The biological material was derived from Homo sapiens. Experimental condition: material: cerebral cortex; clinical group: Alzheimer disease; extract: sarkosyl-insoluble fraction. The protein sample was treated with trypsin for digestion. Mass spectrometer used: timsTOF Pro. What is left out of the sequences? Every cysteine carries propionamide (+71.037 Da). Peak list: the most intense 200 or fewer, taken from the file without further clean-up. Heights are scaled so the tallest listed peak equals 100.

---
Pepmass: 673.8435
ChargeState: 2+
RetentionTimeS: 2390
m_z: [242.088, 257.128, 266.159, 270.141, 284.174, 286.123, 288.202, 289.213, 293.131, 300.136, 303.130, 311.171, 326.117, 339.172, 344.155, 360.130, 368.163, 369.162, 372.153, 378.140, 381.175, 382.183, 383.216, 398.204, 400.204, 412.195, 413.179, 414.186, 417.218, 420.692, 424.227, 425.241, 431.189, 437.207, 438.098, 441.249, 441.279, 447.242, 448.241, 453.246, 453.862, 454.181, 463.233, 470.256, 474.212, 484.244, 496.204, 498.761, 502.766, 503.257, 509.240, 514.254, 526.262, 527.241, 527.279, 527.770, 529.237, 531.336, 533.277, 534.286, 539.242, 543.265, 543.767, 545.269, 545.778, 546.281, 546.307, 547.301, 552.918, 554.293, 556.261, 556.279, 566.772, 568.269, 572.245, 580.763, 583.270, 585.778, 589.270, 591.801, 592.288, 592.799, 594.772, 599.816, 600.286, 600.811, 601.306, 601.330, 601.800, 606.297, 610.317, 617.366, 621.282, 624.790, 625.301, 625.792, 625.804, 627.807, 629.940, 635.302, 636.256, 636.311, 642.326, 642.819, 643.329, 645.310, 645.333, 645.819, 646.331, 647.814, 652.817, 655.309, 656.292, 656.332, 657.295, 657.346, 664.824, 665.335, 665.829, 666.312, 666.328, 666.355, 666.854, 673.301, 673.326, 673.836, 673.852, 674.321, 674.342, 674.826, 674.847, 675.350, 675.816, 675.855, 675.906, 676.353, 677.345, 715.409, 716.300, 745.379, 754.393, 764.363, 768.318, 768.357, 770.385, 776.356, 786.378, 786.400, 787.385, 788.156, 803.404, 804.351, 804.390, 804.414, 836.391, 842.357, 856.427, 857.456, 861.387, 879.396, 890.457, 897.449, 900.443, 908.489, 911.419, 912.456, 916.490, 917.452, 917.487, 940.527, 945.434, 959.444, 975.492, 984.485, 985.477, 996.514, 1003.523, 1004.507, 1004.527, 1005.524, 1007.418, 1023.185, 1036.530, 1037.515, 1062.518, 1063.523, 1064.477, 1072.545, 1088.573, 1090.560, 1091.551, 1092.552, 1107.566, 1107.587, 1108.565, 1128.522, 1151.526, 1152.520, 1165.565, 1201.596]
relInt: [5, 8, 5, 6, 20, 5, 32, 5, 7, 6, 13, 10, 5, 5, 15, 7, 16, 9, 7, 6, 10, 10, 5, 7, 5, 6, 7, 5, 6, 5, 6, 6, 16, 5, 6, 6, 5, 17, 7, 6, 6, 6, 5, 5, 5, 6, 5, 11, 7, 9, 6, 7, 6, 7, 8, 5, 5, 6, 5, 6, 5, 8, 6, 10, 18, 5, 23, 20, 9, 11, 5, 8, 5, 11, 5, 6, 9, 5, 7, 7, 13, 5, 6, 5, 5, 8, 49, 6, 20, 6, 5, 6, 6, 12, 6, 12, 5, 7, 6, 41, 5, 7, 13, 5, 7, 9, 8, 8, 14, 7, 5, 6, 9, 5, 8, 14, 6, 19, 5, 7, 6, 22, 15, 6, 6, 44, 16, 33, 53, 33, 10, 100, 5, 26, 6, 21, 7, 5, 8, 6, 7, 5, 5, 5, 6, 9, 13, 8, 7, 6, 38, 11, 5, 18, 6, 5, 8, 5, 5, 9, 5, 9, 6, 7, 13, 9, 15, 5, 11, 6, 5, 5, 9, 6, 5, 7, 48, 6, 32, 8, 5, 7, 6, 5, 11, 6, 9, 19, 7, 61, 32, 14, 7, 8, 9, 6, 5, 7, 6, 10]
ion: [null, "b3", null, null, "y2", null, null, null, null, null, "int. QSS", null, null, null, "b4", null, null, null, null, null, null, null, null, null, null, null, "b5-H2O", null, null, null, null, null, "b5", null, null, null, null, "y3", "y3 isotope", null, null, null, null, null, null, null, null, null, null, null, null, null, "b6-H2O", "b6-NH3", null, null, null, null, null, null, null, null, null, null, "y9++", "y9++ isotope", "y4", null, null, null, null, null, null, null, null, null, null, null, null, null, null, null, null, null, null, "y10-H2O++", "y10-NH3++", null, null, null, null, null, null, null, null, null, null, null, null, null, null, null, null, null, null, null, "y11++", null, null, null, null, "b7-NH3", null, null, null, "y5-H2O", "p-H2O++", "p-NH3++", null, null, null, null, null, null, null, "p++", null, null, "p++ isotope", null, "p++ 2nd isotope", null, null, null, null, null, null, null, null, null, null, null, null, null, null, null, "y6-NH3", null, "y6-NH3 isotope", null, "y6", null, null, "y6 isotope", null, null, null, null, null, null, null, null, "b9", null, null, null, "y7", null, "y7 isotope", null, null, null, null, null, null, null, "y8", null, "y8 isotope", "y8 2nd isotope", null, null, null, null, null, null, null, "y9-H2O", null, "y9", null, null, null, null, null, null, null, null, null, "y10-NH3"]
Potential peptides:
1. GAQSSLQEVYHK: 99%
Modified residues: none
Calculated mass: 1345.6626 Da
Precursor mass error: +7.3 ppm
Matched intensity: 31%
Cleavages seen: 8 of 11
Protein match: Proteasome subunit alpha type-5 (PSMA5, P28066)
Location: 176-187
Taxon: Homo sapiens
Termini: one end was not made by the enzyme
Order taken from the database: A2-Q3, Q7-E8, H11-K12